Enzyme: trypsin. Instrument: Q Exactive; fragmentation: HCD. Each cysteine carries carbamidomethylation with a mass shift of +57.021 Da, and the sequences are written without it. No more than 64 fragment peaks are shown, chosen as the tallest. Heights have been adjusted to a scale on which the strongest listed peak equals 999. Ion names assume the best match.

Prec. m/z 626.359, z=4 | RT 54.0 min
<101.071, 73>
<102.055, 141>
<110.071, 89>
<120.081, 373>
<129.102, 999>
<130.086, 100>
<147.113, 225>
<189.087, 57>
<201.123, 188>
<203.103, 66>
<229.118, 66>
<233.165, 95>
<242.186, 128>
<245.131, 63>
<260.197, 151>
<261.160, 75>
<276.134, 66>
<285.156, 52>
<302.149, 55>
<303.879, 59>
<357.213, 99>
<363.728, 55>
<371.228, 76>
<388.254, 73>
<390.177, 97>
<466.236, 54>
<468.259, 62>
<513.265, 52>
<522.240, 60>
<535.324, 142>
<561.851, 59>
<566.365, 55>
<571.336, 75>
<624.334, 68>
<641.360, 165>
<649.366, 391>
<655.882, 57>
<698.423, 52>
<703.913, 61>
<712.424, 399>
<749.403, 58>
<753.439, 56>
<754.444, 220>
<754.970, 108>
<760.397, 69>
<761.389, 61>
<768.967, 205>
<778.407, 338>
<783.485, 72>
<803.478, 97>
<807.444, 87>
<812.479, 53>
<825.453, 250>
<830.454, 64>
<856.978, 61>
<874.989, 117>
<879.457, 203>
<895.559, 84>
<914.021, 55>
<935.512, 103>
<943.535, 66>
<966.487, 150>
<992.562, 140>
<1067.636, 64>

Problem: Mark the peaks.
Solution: 101.07 imm Q, 102.06 imm E, 120.08 imm F, 129.10 y1-H2O, 130.09 y1-NH3, 147.11 y1, 189.09 internal ST, 201.12 internal LS, 229.12 internal DL, 242.19 b2, 260.20 y2, 276.13 internal FQ, 285.16 internal LGN, 302.15 internal PFG, 357.21 b3, 371.23 y3-NH3, 388.25 y3, 390.18 internal NFQ, 535.32 y4, 561.85 b10 2+, 624.33 b6-NH3, 641.36 b6, 649.37 y5, 703.91 b13-NH3 2+, 712.42 b13 2+, 754.44 b7, 760.40 y6-H2O, 761.39 y6-NH3, 768.97 b14 2+, 778.41 y6, 803.48 b15-H2O 2+, 812.48 b15 2+, 825.45 y14 2+, 874.99 y15 2+, 879.46 y7, 966.49 y8

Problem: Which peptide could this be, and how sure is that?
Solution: LKDLGNLVLRPFGLSTENFQIK (confident, 99%)

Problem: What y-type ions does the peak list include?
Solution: y1, y2, y3, y4, y5, y6, y7, y8, y14 and y15.

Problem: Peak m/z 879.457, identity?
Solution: m/z 879.457 is assigned as y7, that is, the last 7 residues (TENFQIK), charge 1+.

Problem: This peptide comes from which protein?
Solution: Tetratricopeptide repeat protein 1 (TTC1, Q99614), residues 251 to 272.